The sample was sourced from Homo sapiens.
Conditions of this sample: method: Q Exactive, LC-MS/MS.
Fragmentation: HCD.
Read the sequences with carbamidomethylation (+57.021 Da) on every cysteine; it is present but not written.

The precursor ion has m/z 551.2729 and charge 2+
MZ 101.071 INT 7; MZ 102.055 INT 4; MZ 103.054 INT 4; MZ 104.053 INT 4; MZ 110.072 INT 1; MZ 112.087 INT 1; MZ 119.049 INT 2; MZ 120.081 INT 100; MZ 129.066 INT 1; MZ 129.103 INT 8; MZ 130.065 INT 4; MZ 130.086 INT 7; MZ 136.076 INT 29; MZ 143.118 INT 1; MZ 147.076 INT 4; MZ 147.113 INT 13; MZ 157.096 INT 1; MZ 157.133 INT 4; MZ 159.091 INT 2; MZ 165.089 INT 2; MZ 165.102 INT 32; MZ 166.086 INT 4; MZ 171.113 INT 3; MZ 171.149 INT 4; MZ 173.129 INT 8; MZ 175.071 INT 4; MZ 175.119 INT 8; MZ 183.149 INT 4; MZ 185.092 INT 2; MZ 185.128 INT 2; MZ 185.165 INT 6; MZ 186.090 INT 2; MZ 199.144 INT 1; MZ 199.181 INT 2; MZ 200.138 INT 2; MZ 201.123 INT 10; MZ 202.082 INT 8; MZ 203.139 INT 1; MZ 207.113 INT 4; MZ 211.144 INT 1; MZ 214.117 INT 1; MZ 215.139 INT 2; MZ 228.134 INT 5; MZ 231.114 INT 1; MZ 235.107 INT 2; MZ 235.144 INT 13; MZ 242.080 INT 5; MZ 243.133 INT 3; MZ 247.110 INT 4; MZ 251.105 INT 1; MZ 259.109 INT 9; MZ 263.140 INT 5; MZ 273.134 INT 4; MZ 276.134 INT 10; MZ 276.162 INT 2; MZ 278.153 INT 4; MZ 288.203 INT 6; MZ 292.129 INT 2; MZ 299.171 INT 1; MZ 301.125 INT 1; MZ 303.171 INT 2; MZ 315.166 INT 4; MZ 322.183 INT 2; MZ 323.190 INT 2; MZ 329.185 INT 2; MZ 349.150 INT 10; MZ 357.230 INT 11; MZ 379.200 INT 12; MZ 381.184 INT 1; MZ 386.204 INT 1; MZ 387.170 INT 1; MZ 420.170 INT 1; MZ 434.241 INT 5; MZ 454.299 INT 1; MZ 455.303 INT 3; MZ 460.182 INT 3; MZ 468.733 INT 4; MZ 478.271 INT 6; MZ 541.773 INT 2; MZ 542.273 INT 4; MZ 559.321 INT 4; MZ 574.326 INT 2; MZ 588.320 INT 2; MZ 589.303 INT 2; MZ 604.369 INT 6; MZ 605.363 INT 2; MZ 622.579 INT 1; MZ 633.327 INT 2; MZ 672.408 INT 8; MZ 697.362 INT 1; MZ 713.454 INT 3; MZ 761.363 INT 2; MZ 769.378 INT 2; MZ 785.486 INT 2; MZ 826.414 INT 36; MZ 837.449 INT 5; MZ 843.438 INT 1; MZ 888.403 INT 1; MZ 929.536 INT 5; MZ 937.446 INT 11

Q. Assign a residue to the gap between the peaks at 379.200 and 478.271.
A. gap=99.071; residue=valine (V); residue mass=99.068

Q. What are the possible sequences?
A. FQGYQVTMK
Conf.: 0.99

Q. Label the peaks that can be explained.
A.
  101.071 imm(Q)
  104.053 imm(M)
  120.081 imm(F)
  129.103 y1-H2O
  130.086 y1-NH3
  136.076 imm(Y)
  147.113 y1
  173.129 internal VT-CO
  200.138 internal QV-CO
  201.123 internal VT
  228.134 internal QV
  259.109 b2-NH3
  276.134 b2
  278.153 y2
  292.129 internal YQ
  329.185 internal QVT
  349.150 internal QGY
  379.200 y3
  468.733 y8-H2O(2+)
  478.271 y4
  542.273 precursor-H2O(2+)
  588.320 y5-H2O
  589.303 y5-NH3
  826.414 y7
  937.446 y8-NH3

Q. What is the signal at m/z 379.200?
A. m/z 379.200 corresponds to y3, i.e. the last 3 residues (TMK), charge 1+.

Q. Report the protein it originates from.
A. Ornithine transcarbamylase, mitochondrial (OTC, P00480), residues 281 to 289.

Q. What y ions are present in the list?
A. y1, y2, y3, y4 and y7.

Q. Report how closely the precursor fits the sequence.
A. The expected m/z is 551.2735, making the error -1.1 ppm.